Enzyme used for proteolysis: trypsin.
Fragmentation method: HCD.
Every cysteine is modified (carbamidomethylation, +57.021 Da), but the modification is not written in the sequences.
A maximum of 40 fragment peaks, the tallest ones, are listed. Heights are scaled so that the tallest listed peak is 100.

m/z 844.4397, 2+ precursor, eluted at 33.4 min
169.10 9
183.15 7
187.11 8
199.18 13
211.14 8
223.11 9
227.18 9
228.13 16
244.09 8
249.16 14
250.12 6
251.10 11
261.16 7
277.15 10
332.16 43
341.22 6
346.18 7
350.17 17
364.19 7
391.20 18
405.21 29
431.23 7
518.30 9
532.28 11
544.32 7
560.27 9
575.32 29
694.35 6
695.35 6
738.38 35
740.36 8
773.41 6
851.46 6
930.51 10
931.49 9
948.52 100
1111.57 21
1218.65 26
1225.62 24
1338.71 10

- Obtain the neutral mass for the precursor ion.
  First m/z − 1.00728, then × 2: 1686.865 Da.

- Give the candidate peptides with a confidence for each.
  VSYLNYPIYGIGSNK [very high]

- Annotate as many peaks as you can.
  169.10 b2-18, 183.15 PI-28 internal, 187.11 b2, 211.14 PI internal, 223.11 SY-28 internal, 228.13 LN internal, 249.16 YL-28 internal, 251.10 SY internal, 261.16 y2, 277.15 YL internal, 332.16 b3-18, 346.18 SYL-18 internal, 350.17 b3, 364.19 SYL internal, 391.20 YLN internal, 405.21 y4, 431.23 PIYG internal, 518.30 y5, 544.32 PIYGI internal, 560.27 b5-17, 575.32 y6, 738.38 y7, 740.36 b6, 851.46 y8, 930.51 y9-18, 931.49 y9-17, 948.52 y9, 1111.57 y10, 1225.62 y11, 1338.71 y12

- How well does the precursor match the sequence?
  The theoretical m/z is 844.4381, which gives an error of +1.9 ppm.

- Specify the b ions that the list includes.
  b2, b3 and b6.